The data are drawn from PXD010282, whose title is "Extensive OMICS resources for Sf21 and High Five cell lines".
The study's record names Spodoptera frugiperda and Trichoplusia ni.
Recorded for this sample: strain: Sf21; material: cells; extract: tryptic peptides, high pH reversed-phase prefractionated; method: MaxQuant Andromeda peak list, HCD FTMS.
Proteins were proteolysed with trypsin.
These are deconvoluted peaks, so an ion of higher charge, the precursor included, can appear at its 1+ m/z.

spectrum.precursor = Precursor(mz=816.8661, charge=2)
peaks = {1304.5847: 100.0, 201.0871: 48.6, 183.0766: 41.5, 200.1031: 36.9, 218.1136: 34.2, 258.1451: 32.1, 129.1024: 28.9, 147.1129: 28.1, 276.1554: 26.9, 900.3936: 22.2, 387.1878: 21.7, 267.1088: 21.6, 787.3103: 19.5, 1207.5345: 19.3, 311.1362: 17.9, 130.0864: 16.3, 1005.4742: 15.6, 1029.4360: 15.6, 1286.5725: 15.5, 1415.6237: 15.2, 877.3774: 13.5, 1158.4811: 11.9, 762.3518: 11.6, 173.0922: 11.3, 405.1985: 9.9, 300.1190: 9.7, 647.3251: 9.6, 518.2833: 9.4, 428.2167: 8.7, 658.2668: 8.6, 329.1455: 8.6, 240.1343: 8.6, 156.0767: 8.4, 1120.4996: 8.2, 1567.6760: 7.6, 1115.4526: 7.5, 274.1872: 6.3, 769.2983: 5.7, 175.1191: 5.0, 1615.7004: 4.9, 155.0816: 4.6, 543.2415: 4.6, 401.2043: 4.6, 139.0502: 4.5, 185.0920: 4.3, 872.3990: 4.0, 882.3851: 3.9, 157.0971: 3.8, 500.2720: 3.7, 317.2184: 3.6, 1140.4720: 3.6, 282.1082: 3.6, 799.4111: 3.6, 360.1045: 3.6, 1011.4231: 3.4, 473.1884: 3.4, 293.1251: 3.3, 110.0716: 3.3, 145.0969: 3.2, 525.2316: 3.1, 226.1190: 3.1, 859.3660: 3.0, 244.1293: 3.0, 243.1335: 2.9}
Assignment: (fo)-TAQPSDKDDEIEEK [0.85]
Mods: formylation on the N-terminus | Calculated mass: 1631.7162 Da | Cleavages seen: 12 of 13 | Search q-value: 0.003 | Precursor neutral mass: 1631.718 Da | Residues whose order the peaks leave open: T1-A2
Fragment matches: 147.1129 y1 | 276.1554 y2 | 405.1985 y3 | 518.2833 y4 | 647.3251 y5 | 762.3518 y6 | 877.3774 y7 | 1005.4742 y8 | 1120.4996 y9 | 1207.5345 y10 | 1304.5847 y11 | 201.0871 b2 | 329.1455 b3 | 1115.4526 b10 | 129.1024 y1-H2O | 130.0864 y1-NH3 | 258.1451 y2-H2O | 387.1878 y3-H2O | 500.2720 y4-H2O | 859.3660 y7-H2O | 1286.5725 y11-H2O | 1415.6237 y12-NH3 | 183.0766 b2-H2O | 311.1362 b3-H2O | 173.0922 a2 | 157.0971 int PS-CO | 185.0920 int PS | 200.1031 int AQ | 226.1190 int QP | 243.1335 int EI | 244.1293 int DK | 282.1082 int PSD-H2O | 300.1190 int PSD | 360.1045 int DDE | 428.2167 int PSDK | 473.1884 int DDEI | 543.2415 int PSDKD | 658.2668 int PSDKDD